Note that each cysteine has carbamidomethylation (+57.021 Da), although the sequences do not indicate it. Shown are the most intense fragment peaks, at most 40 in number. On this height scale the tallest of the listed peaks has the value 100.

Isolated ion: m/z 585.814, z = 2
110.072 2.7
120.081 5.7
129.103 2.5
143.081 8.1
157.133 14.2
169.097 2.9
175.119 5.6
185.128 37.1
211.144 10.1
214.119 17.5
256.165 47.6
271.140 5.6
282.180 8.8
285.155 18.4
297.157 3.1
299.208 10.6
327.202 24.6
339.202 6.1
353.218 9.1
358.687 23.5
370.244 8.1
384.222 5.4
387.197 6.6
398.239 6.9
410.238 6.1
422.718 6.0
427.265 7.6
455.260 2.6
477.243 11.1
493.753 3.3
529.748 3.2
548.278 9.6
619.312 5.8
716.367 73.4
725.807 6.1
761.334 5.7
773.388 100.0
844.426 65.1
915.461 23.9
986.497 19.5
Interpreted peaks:
143.081,int. AA
157.133,a2
169.097,int. PA
175.119,y1
185.128,b2
214.119,int. AAA
256.165,b3
271.140,int. AAAG
285.155,int. AAAA
297.157,int. AAGP
299.208,a4
327.202,b4
358.687,y8^2
370.244,a5
387.197,y9^2
398.239,b5
422.718,y10^2
427.265,a6
455.260,b6
477.243,y5
493.753,y12^2
548.278,y6
619.312,y7
716.367,y8
773.388,y9
844.426,y10
915.461,y11
986.497,y12
Best hit: LAAAAGPAASSGAR
Assignment confidence: firm, 99%
Modified residues: none | Elemental formula: C48H83N17O17 | Share of listed intensity explained: 89% | Bond coverage: 9 of 13 | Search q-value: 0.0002 | Organism: Toxoplasma gondii | Neutral mass: 1169.613 Da

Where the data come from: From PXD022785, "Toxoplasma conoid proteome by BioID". The sample was obtained from Toxoplasma gondii RH. Conditions of this sample: strain: RH Δku80 TATi; material: tachyzoites; treatment: biotin; dose: 150 µM; time: 24 h; medium: ED1 medium in human foreskin fibroblasts; extract: streptavidin pulldown. The proteins had been digested by trypsin. Run on Q Exactive.